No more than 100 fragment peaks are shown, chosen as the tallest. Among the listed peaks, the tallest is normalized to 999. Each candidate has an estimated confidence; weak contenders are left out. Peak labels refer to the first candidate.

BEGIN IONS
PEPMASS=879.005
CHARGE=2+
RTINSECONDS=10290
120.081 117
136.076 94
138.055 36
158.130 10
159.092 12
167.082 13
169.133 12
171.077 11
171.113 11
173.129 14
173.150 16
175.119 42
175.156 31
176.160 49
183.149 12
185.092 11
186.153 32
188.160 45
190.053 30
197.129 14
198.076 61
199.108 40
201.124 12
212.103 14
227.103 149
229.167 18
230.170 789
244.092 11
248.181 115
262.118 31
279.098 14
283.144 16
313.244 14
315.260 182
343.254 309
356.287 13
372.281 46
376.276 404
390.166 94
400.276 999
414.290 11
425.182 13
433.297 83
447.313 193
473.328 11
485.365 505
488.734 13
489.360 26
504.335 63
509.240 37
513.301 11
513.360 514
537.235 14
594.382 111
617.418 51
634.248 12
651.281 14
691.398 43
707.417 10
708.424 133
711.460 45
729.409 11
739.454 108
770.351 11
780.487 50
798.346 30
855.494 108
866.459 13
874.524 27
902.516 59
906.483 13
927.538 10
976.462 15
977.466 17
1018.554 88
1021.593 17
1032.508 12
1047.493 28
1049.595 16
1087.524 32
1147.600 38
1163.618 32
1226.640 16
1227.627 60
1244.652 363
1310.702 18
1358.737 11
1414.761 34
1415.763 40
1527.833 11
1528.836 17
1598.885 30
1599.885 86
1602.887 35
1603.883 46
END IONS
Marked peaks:
120.081,imm. F
136.076,imm. Y
171.113,int(GI)
199.108,int(PE-CO)
227.103,int(PE)
230.170,intact tag
262.118,int(FN)
315.260,a1
343.254,b1
372.281,a2
376.276,y1
390.166,int(PEY)
400.276,b2
425.182,int(YFN)
447.313,y2
485.365,a3
513.360,b3
537.235,int(PEYF)
594.382,y3
651.281,int(PEYFN)
691.398,y4-NH3
708.424,y4
711.460,a5
739.454,b5
798.346,int(PEYFNF)
855.494,y5
874.524,a6
902.516,b6
1018.554,y6
1021.593,a7
1049.595,b7
1147.600,y7
1226.640,y8-H2O
1227.627,y8-NH3
1244.652,y8
1310.702,b9
1414.761,y10
1415.763,y10 13C
Top candidate: [TMT6plex]-LGIPEYFNFAK[TMT6plex] (near certain)
Molecular formula: C80[13C]8H131N15[15N]2O20 | Matched intensity: 80% | Bonds covered: 10 of 10 | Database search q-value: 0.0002 | Protein: Acyl-coenzyme A synthetase ACSM3, mitochondrial (ACSM3, Q53FZ2) | Residues: 52-62 | Organism: Homo sapiens | Precursor neutral mass: 1755.995 Da

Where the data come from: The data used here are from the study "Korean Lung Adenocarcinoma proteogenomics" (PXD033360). Organism(s): Homo sapiens. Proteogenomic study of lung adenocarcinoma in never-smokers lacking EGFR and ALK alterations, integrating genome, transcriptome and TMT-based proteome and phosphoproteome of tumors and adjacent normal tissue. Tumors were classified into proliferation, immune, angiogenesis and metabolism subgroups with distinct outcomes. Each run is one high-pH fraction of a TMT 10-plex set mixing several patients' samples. Experimental condition: material: lung tissue; clinical group: never-smoker lung adenocarcinoma without EGFR or ALK alteration; extract: tryptic peptides, high-pH reversed-phase fraction, global proteome; fraction: 24. The digest was prepared with trypsin. Fragmentation: HCD; instrument: Q Exactive.